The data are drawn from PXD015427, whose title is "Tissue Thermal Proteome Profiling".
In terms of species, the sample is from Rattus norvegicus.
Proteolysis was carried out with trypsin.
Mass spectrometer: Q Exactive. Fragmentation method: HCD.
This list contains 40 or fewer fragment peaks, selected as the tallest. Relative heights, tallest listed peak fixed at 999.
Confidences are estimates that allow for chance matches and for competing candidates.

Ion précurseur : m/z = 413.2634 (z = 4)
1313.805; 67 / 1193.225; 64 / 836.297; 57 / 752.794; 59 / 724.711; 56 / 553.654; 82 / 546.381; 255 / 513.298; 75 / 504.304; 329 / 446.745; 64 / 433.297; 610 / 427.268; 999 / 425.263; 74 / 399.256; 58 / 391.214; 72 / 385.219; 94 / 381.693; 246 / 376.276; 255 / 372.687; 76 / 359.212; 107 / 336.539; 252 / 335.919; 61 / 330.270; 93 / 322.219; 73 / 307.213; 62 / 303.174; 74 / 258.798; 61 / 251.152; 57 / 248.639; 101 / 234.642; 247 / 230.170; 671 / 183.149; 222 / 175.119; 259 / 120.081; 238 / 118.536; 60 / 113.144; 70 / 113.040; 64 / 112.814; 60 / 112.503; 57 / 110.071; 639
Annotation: y1 376.276 | y2 433.297 | y3 546.381 | y4 2+ 322.219 | y6 2+ 399.256 | b1 359.212 | b2 2+ 248.639 | b3 2+ 427.268 | b5 2+ 504.304 | b5 3+ 336.539 | imm(H) 110.071 | whole tag 230.170
Proposed peptide: [TMT6plex]-EHK[TMT6plex]PGPIGK[TMT6plex]
Certainty: 99%
Modifications: a TMT 6/10/11-plex tag on the N-terminus, a TMT 6/10/11-plex tag on K3 and a TMT 6/10/11-plex tag on K9
Share of listed intensity explained: 61%
Bonds covered: 7 of 8
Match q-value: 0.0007
Protein's organism: Rattus norvegicus
Neutral mass: 1649.024 Da